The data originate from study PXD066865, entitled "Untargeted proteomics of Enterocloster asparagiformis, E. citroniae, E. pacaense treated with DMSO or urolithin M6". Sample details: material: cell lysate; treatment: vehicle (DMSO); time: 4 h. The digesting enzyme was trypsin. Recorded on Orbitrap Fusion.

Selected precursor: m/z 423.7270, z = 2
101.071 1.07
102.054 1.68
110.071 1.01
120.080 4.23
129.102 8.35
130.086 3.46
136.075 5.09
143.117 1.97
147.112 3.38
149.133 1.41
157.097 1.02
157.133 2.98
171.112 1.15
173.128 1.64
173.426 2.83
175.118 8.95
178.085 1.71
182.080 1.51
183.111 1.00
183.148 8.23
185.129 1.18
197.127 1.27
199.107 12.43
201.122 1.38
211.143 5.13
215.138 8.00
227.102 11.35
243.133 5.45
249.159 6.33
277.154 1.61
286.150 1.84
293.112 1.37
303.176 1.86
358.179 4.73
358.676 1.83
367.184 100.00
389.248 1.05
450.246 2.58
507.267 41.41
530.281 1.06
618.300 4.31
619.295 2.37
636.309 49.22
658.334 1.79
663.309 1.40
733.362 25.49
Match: LPEGFQR - near certain, 99%
Precursor error: -0.1 ppm | Share of listed intensity explained: 79% | Cleavages seen: 6 of 6
Peak labels:
367.184 y6^2
636.309 y5
507.267 y4
733.362 y6
199.107 int PE-28
227.102 int PE
175.118 y1
183.148 a2
211.143 b2
358.179 y6-18^2
618.300 y5-18
120.080 immonium F
450.246 y3
303.176 y2
286.150 y2-17
102.054 immonium E
101.071 immonium Q